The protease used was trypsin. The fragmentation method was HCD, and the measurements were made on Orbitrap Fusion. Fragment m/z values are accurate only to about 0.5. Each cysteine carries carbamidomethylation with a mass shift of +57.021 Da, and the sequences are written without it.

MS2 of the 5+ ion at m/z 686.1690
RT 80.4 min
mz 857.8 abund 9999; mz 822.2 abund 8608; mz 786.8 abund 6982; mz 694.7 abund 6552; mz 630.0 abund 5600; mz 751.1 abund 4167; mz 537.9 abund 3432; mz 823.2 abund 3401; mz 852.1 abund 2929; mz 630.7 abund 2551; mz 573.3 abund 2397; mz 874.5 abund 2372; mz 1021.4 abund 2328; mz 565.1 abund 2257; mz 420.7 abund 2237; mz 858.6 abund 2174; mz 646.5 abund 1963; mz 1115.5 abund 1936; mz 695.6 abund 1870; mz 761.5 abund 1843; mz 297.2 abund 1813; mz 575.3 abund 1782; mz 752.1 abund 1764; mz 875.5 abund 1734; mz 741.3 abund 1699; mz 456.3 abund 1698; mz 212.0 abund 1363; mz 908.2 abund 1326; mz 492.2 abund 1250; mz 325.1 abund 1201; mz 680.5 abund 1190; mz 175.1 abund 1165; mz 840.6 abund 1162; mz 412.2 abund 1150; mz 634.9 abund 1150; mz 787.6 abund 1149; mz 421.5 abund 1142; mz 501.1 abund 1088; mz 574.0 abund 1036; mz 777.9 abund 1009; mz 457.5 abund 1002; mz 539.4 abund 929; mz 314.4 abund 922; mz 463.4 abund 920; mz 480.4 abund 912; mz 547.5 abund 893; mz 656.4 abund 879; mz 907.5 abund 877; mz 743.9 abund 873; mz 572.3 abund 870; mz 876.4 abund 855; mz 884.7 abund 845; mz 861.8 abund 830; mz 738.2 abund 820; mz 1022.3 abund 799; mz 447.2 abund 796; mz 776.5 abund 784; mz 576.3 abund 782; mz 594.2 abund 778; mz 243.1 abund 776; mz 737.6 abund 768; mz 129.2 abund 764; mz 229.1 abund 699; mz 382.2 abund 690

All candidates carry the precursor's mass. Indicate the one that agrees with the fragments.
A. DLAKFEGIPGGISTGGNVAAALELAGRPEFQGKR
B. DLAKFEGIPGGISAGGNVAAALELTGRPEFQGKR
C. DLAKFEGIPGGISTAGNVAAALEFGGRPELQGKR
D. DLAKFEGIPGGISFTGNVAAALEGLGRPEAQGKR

A (DLAKFEGIPGGISTGGNVAAALELAGRPEFQGKR). A count of matched b and y ions gives 25 for A, 12 for B, 11 for C and 13 for D.

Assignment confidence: 99%
Fragment annotation:
y1	175.1
y7	861.8
y9++	537.9
y11++	630.0
y14++	786.8
y15++	822.2
y20++	1021.4
y22++	1115.5
y26+++	852.1
b2	229.1
b5	575.3
b7	761.5
b8	874.5
b16++ or y13++	751.1
b18++ or y16++	857.8
b5 M+1	576.3